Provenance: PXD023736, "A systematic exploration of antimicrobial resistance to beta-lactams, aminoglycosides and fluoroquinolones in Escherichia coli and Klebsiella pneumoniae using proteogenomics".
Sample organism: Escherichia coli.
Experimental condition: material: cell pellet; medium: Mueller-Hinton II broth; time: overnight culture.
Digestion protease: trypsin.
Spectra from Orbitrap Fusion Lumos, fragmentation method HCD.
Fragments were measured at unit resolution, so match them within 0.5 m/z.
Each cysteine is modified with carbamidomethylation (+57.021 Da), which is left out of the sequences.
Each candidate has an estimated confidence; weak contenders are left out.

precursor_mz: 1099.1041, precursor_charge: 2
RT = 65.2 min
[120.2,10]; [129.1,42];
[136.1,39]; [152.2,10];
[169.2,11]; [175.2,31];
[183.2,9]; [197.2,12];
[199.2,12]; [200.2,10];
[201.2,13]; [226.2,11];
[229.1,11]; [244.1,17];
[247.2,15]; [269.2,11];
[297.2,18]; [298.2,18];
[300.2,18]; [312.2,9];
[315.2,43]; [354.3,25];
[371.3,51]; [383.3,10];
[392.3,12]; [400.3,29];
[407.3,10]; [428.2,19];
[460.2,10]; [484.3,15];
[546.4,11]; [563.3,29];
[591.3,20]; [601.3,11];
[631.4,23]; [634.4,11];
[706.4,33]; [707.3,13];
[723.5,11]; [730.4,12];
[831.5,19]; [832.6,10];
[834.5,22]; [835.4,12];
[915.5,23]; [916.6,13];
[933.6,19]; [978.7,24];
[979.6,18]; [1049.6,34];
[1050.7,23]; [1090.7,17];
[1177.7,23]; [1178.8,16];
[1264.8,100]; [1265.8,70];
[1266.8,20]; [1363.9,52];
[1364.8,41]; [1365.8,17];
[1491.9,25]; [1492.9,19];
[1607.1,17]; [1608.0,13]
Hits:
  KADLYDKVSQAFTVFLPVR	99%
Formula: C103H161N25O28 | Calculated monoisotopic mass: 2196.1943 Da | Error: -0.3 ppm | Bond coverage: 16 of 18 | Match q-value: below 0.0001 | Species: Escherichia coli | Precursor neutral mass: 2196.194 Da | Order not fixed by the main ion series: K1-A2, P17-V18
Ions assigned:
m/z 175.2: y1
m/z 371.3: y3
m/z 484.3: y4
m/z 631.4: y5
m/z 730.4: y6
m/z 831.5: y7
m/z 978.7: y8
m/z 1049.6: y9
m/z 1177.7: y10
m/z 1264.8: y11
m/z 1363.9: y12
m/z 1491.9: y13
m/z 1607.1: y14
m/z 200.2: b2
m/z 315.2: b3
m/z 428.2: b4
m/z 591.3: b5
m/z 706.4: b6
m/z 834.5: b7
m/z 933.6: b8
m/z 354.3: y3-NH3
m/z 183.2: b2-NH3
m/z 297.2: b3-H2O
m/z 915.5: b8-H2O
m/z 400.3: a4
m/z 563.3: a5
m/z 120.2: immonium F
m/z 136.1: immonium Y
m/z 707.3: b6 isotope
m/z 832.6: y7 isotope
m/z 835.4: b7 isotope
m/z 979.6: y8 isotope
m/z 1050.7: y9 isotope
m/z 1178.8: y10 isotope
m/z 1265.8: y11 isotope
m/z 1364.8: y12 isotope
m/z 1492.9: y13 isotope
m/z 1608.0: y14 isotope